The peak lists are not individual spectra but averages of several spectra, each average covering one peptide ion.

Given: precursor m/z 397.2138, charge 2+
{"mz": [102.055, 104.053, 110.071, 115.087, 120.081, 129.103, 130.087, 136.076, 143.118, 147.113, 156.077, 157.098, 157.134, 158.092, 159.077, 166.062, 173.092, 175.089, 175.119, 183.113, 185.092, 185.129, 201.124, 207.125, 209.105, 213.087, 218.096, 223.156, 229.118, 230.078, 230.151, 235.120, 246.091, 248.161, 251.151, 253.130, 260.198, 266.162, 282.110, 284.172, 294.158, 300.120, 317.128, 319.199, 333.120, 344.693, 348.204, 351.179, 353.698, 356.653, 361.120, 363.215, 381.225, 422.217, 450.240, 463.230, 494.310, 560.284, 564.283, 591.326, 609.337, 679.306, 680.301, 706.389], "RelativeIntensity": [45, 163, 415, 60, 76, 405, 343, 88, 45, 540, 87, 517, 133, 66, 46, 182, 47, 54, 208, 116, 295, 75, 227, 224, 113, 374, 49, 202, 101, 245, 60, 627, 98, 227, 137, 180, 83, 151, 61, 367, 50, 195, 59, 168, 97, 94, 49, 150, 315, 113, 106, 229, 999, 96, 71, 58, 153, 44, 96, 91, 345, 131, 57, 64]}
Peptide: SPDIPHK, probability 0.99
Identified fragments: 110.071 -> immonium H, 129.103 -> y1-H2O, 130.087 -> y1-NH3, 147.113 -> y1, 157.098 -> a2, 185.092 -> b2, 201.124 -> internal DI-CO, 207.125 -> internal PH-CO, 213.087 -> internal PD, 229.118 -> internal DI, 235.120 -> internal PH, 266.162 -> y2-H2O, 282.110 -> b3-H2O, 284.172 -> y2, 300.120 -> b3, 344.693 -> y6-H2O^2, 348.204 -> internal IPH, 353.698 -> y6^2, 363.215 -> y3-H2O, 381.225 -> y3, 463.230 -> internal DIPH, 494.310 -> y4, 560.284 -> internal PDIPH, 591.326 -> y5-H2O, 609.337 -> y5, 706.389 -> y6

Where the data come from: The specimen is from Escherichia coli. The fragmentation method was HCD.